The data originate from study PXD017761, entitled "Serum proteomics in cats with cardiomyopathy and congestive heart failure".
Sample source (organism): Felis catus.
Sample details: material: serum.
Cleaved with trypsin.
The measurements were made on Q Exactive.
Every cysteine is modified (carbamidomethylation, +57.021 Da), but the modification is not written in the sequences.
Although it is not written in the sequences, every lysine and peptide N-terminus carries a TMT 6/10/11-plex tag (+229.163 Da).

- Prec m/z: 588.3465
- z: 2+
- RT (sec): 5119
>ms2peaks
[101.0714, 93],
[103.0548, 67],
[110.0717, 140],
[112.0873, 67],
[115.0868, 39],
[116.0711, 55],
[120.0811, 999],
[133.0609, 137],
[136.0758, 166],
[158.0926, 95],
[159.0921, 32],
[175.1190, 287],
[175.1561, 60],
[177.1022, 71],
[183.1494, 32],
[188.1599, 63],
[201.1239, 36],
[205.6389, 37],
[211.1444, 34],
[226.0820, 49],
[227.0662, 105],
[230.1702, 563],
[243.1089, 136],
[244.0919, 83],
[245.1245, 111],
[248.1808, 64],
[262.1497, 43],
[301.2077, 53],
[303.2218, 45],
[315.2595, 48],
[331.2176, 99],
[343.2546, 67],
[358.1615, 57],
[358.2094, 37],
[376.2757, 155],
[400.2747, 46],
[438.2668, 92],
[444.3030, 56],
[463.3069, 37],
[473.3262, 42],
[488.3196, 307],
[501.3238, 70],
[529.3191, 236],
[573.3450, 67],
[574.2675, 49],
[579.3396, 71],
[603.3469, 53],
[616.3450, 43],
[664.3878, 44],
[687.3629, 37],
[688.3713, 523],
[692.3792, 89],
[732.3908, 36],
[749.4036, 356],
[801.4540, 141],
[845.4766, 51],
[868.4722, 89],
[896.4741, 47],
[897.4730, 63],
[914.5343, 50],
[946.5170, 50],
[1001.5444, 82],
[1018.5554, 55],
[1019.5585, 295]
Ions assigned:
cleaved tag 230.17
b4 688.37
y4 488.32
y1 175.12
b5 801.45
y2-NH3 245.12
b1 331.22
y1-NH3 158.09
precursor-H2O(2+) 579.34
b3 573.35
imm. R-NH3 112.09
LED internal 358.16
b2 444.30
y5 603.35
y7 845.48
b6 914.53
a1 303.22
y2 262.15
y3-NH3 358.21
y6 732.39
Suggested sequence: TLEDILSR
ID confidence: 99%
Modified residues: only the fixed ones
Molecular formula: C48[13C]4H91N12[15N]O17
Monoisotopic mass: 1174.6760 Da
Error: +2.0 ppm
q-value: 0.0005
Protein match: Fibrinogen C-terminal domain-containing protein (FGG, A0ABI7YZQ5)
Neutral mass: 1174.678 Da